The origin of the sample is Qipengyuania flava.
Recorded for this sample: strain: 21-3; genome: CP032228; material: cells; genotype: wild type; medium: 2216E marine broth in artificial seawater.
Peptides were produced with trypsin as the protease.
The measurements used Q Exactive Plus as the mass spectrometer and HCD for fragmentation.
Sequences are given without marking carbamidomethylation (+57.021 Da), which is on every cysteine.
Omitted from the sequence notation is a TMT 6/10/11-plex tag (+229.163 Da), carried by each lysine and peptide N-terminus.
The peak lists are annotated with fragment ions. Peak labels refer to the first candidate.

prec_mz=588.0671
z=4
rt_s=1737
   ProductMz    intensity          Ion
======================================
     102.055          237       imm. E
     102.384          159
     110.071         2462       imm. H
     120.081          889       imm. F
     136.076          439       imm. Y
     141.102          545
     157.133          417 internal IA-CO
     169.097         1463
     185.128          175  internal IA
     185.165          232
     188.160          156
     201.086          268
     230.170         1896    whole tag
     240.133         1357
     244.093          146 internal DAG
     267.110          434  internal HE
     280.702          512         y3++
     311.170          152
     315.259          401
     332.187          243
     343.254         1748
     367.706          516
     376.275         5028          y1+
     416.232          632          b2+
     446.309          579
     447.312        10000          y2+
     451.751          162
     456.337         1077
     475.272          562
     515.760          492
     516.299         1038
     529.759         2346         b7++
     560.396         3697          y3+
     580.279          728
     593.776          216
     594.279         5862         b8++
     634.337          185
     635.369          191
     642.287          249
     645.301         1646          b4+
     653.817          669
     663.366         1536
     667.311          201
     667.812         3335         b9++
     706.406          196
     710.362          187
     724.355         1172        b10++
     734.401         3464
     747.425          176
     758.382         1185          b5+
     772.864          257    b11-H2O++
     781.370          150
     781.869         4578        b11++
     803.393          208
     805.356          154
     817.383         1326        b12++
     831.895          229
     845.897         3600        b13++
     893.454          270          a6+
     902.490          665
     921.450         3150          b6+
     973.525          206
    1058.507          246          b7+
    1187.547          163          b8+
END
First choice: EGNDLYHEFLDAGVIAK (confident, 99%)
Elemental formula: C101[13C]8H167N23[15N]2O32
Monoisotopic mass: 2348.2418 Da
Matched intensity: 73%
Backbone bonds with an ion: 14 of 16
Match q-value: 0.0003
Precursor neutral mass: 2348.239 Da
Order taken from the database: E1-G2, N3-D4